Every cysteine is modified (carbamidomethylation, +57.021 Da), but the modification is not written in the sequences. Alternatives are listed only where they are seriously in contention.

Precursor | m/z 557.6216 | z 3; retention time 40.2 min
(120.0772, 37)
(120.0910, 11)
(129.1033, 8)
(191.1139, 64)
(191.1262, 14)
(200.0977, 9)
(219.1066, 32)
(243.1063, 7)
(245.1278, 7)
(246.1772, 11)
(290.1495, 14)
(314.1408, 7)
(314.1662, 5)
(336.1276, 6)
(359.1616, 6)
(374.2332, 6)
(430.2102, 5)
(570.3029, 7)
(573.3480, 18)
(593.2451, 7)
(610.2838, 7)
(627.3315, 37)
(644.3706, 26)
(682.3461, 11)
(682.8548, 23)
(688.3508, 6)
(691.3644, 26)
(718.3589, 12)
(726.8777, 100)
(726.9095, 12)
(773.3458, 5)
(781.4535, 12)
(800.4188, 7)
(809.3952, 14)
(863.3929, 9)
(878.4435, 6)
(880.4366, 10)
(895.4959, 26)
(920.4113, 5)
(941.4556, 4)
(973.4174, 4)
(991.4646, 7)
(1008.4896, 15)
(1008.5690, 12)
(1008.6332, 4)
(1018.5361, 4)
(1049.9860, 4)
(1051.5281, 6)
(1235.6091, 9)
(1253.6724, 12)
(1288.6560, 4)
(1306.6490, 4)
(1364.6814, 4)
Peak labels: y5 (573.3480) | y6 (644.3706) | y7 (781.4535) | y8 (895.4959) | y9 (1008.5690) | y10++ (570.3029) | y11 (1253.6724) | y11++ (627.3315) | y12++ (691.3644) | y13++ (726.8777) | y14++ (800.4188) | b3 (290.1495) | y1-H2O (129.1033) | y8-NH3 (878.4435) | y12-NH3 (1364.6814) | y12-NH3++ (682.8548) | b13-H2O++ (718.3589)
Best candidate: AFAQNMLNHAQVQAK
Confidence: 75%
Could also be: AFAQNMLNHVQAQAK (20%)
Neutral mass: 1669.843 Da

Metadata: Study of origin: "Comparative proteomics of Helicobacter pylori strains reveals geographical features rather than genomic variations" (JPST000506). The sample: organism: Helicobacter pylori. Enzymatic digestion was performed using trypsin.